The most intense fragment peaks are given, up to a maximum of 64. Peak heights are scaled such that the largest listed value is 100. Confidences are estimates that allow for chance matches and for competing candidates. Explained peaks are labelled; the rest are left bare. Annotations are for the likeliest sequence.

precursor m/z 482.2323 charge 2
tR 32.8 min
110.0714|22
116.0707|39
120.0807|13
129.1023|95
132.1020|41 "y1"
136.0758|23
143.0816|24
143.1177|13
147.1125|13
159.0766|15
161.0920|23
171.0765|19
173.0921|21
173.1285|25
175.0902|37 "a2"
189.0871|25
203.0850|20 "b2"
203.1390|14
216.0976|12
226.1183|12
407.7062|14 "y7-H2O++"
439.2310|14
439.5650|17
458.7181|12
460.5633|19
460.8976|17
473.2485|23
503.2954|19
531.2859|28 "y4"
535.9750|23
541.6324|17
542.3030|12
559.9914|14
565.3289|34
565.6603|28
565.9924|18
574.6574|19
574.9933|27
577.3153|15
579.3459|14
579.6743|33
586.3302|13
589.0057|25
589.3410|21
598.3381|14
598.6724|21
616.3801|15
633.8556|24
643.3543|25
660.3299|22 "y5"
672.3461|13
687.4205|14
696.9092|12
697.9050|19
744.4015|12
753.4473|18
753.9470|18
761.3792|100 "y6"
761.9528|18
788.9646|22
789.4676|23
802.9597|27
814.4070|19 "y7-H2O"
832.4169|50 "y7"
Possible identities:
1. MATEDRQL [almost certain, 99%]
Mass error: +1.0 ppm
Backbone bonds with an ion: 5 of 7
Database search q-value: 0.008
Source protein: Carbamoyl-phosphate synthase [ammonia], mitochondrial (CPS1, P31327)
Organism: Homo sapiens
Measured neutral mass: 962.450 Da

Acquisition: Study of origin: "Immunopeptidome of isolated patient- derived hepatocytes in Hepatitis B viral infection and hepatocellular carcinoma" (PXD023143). Organism: Homo sapiens. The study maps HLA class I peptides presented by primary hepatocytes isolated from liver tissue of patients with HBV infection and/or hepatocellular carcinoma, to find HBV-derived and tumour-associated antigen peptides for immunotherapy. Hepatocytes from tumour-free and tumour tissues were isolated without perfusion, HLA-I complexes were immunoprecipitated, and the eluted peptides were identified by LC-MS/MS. Conditions of this sample: extract: HLA-I bound peptides (immunoprecipitation). There was no protease digestion in this experiment. For these measurements the instrument was Orbitrap Fusion Lumos and fragmentation was done by HCD.